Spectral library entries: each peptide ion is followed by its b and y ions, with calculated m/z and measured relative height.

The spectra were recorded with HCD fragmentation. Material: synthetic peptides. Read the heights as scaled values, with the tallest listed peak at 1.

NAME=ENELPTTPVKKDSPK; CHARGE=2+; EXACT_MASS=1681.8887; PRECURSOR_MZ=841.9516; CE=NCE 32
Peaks
147.11  0.010 "y1"
244.09  0.160 "b2"
244.17  0.090 "y2"
331.20  0.090 "y3"
373.14  0.590 "b3"
446.22  0.020 "y4"
449.77  0.010 "y8²⁺"
486.22  0.060 "b4"
500.30  0.030 "y9²⁺"
550.82  0.010 "y10²⁺"
574.32  0.060 "y5"
599.35  0.350 "y11²⁺"
655.89  0.130 "y12²⁺"
702.41  0.060 "y6"
720.41  0.030 "y13²⁺"
768.90  0.020 "b14²⁺"
777.43  0.030 "y14²⁺"
785.37  0.020 "b7"
898.54  0.260 "y8"
999.58  0.050 "y9"
1100.63  0.060 "y10"
1197.68  1.000 "y11"
1237.68  0.010 "b11"
1310.77  0.050 "y12"
1352.71  0.040 "b12"
$$$$

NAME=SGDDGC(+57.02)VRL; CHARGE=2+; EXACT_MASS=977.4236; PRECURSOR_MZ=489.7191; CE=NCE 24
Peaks
132.10  0.250 "y1"
145.06  0.630 "b2"
260.09  0.610 "b3"
288.20  0.410 "y2"
360.18  0.050 "y6²⁺"
375.11  0.330 "b4"
387.27  0.350 "y3"
417.69  0.280 "y7²⁺"
424.17  0.290 "b8²⁺"
432.14  0.050 "b5"
446.20  0.190 "y8²⁺"
547.30  0.280 "y4"
592.17  0.080 "b6"
604.32  1.000 "y5"
691.24  0.060 "b7"
719.35  0.920 "y6"
834.38  0.640 "y7"
891.40  0.240 "y8"
$$$$

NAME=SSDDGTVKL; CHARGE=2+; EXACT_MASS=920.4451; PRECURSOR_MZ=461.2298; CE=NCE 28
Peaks
132.10  0.120 "y1"
175.07  0.550 "b2"
260.20  0.420 "y2"
290.10  0.080 "b3"
359.27  0.100 "y3"
395.68  0.020 "b8²⁺"
405.13  0.070 "b4"
417.71  0.040 "y8²⁺"
460.31  0.050 "y4"
462.15  0.010 "b5"
517.33  0.290 "y5"
563.19  0.040 "b6"
632.36  0.370 "y6"
662.26  0.040 "b7"
747.39  1.000 "y7"
790.36  0.020 "b8"
834.42  0.280 "y8"
$$$$

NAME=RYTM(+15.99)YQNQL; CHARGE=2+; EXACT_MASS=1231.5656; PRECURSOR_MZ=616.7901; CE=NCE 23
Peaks
132.10  0.040 "y1"
260.16  0.140 "y2"
320.17  0.070 "b2"
366.16  0.040 "b5²⁺"
374.20  0.190 "y3"
421.22  0.100 "b3"
430.19  0.160 "b6²⁺"
487.21  0.400 "b7²⁺"
502.26  0.030 "y4"
551.24  1.000 "b8²⁺"
568.25  0.520 "b4"
665.33  0.060 "y5"
731.32  0.430 "b5"
812.36  0.030 "y6"
859.38  1.000 "b6"
973.42  0.460 "b7"
1101.48  0.160 "b8"
$$$$

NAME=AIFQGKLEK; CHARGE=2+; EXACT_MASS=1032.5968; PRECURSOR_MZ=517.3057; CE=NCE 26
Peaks
147.11  0.100 "y1"
185.13  0.320 "b2"
332.20  0.060 "b3"
351.71  0.020 "y6²⁺"
389.24  0.040 "y3"
425.25  1.000 "y7²⁺"
460.26  0.020 "b4"
481.79  0.170 "y8²⁺"
574.36  0.330 "y5"
645.37  0.020 "b6"
702.41  0.260 "y6"
758.46  0.040 "b7"
849.48  0.940 "y7"
887.50  0.090 "b8"
962.57  0.010 "y8"
$$$$

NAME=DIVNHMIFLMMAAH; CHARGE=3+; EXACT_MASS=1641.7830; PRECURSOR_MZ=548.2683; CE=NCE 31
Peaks
156.08  1.000 "y1"
227.11  0.370 "y2"
229.12  0.230 "b2"
298.15  0.210 "y3"
429.19  0.490 "y4"
560.23  0.650 "y5"
579.29  0.190 "b5"
601.29  0.130 "y10²⁺"
673.32  0.220 "y6"
707.84  0.180 "y12²⁺"
710.33  0.410 "b6"
820.38  0.200 "y7"
823.41  0.380 "b7"
933.47  0.080 "y8"
970.48  0.490 "b8"
1064.51  0.070 "y9"
1083.57  0.080 "b9"
$$$$

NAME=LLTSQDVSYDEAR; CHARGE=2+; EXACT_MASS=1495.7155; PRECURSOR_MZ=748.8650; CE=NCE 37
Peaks
175.12  0.300 "y1"
227.18  0.710 "b2"
246.16  0.490 "y2"
328.22  0.130 "b3"
375.20  0.670 "y3"
490.23  0.200 "y4"
653.29  0.260 "y5"
740.32  1.000 "y6"
839.39  0.760 "y7"
954.42  0.660 "y8"
1082.47  0.230 "y9"
1169.51  0.450 "y10"
1270.55  0.520 "y11"
1383.64  0.020 "y12"
$$$$

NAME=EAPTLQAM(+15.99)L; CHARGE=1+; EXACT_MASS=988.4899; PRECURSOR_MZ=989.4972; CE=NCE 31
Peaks
201.09  0.167 "b2"
279.14  0.352 "y2"
350.17  0.481 "y3"
399.19  0.241 "b4"
478.23  0.407 "y4"
512.27  0.444 "b5"
591.32  0.204 "y5"
640.33  0.389 "b6"
711.37  0.389 "b7"
789.42  1.000 "y7"
858.40  0.185 "b8"
$$$$

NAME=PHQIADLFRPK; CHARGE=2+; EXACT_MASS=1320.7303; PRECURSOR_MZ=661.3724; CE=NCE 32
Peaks
147.11  0.010 "y1"
235.12  1.000 "b2"
244.17  0.060 "y2"
363.18  0.250 "b3"
400.27  0.040 "y3"
476.26  0.060 "b4"
539.79  0.050 "b9²⁺"
544.32  0.030 "y9²⁺"
547.34  0.040 "y4"
612.85  0.450 "y10²⁺"
660.42  0.180 "y5"
662.33  0.040 "b6"
775.45  0.100 "y6"
846.48  0.280 "y7"
959.57  0.360 "y8"
1078.58  0.020 "b9"
1087.63  0.470 "y9"
1224.68  0.020 "y10"
$$$$